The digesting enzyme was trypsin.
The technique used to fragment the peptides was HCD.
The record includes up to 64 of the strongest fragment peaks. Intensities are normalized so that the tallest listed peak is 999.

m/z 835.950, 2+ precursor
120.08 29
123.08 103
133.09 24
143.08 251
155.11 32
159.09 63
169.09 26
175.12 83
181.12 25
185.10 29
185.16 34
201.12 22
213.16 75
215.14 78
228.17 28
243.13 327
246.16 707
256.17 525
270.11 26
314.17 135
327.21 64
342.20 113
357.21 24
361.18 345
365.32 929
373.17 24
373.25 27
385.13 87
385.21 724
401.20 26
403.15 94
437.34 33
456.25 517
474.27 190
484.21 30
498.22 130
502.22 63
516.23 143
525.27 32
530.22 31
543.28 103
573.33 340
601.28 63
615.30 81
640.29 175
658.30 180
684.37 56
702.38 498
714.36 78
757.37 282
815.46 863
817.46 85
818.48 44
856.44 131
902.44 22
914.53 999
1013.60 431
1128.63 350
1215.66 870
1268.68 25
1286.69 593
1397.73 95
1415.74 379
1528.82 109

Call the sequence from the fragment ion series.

A precursor at m/z 835.950 with charge 2+ means a neutral mass of 1669.885 Da.

With water plus a proton (19.018) as the starting point, the y ladder from the C-terminus reads:
y1 175.12: +156.10 = R
y2 246.16: +71.04 = A
y3 361.18: +115.02 = D
y4 474.27: +113.09 = L/I
y5 573.33: +99.06 = V
y6 702.38: +129.05 = E
y7 815.46: +113.08 = L/I
y8 914.53: +99.07 = V
y9 1013.60: +99.07 = V
y10 1128.63: +115.03 = D
y11 1215.66: +87.03 = S
y12 1286.69: +71.03 = A
y13 1415.74: +129.05 = E
y14 1528.82: +113.08 = L/I
How far from the last y ion to MH+? 142.07 = a mass that would fit A + A

b ladder (N-terminus first), start = proton (1.007):
b(n) 143.08: +142.07 = a mass that would fit A + A
b(n) 256.17: +113.09 = L/I
b(n) 385.21: +129.04 = E
b(n) 456.25: +71.04 = A
b(n) 543.28: +87.03 = S
b(n) 658.30: +115.02 = D
b(n) 757.37: +99.07 = V
b(n) 856.44: +99.07 = V

Result: (142.07 Da)LEASDVVLEVLDAR, incomplete where a mass is shown. L stands for leucine or isoleucine, which have the same mass.

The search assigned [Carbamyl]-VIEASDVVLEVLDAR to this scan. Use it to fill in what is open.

142.07: [Carbamyl]-V, 142.074 by calculation
The whole peptide comes to 1669.889 Da, against 1669.885 measured.

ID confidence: 0.99
Fragment matches: 175.12 y1; 246.16 y2; 361.18 y3; 474.27 y4; 573.33 y5; 702.38 y6; 815.46 y7; 914.53 y8; 1013.60 y9; 1128.63 y10; 1215.66 y11; 1286.69 y12; 1415.74 y13; 1528.82 y14; 143.08 b1; 256.17 b2; 385.21 b3; 456.25 b4; 543.28 b5; 658.30 b6; 757.37 b7; 856.44 b8; 684.37 y6-H2O; 1268.68 y12-H2O; 1397.73 y13-H2O; 525.27 b5-H2O; 640.29 b6-H2O; 228.17 a2; 357.21 a3; 185.16 int VL-CO; 213.16 int VL; 215.14 int IE-CO; 243.13 int IE; 314.17 int IEA; 342.20 int VLE; 373.17 int ASDV; 401.20 int IEAS; 403.15 int EASD